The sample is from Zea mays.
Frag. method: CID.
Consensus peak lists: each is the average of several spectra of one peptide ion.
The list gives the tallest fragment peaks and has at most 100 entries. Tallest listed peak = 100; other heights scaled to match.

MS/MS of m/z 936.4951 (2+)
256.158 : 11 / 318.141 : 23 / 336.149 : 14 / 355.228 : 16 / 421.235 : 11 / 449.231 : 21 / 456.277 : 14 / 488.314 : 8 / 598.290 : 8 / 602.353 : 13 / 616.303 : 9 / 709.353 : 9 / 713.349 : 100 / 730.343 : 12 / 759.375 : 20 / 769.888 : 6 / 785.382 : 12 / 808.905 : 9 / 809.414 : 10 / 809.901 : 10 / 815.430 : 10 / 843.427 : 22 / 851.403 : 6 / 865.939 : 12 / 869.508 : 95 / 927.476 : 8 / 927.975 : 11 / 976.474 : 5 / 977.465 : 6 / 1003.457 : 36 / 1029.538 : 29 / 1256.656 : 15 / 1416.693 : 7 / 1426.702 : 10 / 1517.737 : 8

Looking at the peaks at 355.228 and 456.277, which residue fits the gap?
Delta = 101.049; match: threonine (T) (residue mass 101.048).

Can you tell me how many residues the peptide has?
The peptide is 18 residues long.

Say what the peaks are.
488.314 y4 | 602.353 y5 +N | 869.508 y8 +PGL | 1029.538 y9 +C[+57.0215] | 1256.656 y12 +GGL | 1416.693 y13 +C[+57.0215] | 1517.737 y14 +T | 759.375 y14²⁺ | 808.905 y15²⁺ +V | 256.158 b3 +AAL | 355.228 b4 +V | 456.277 b5 +T | 616.303 b6 +C[+57.0215] | 730.343 b8 +GG | 843.427 b9 +L | 1003.457 b10 +C[+57.0215] | 598.290 b6-H2O | 815.430 a9 | 927.476 parent-H2O²⁺ | 927.975 parent-NH3²⁺ | 809.414 y15²⁺ 13C

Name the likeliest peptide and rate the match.
AALVTC[+57.0215]GGLC[+57.0215]PGLNTVLR
How sure: secure
Competing matches: none close

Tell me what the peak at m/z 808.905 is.
m/z 808.905 is due to y15²⁺, that is, the last 15 residues (VTCGGLCPGLNTVLR), charge 2+.

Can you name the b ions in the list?
b3, b4, b5, b6, b8, b9 and b10.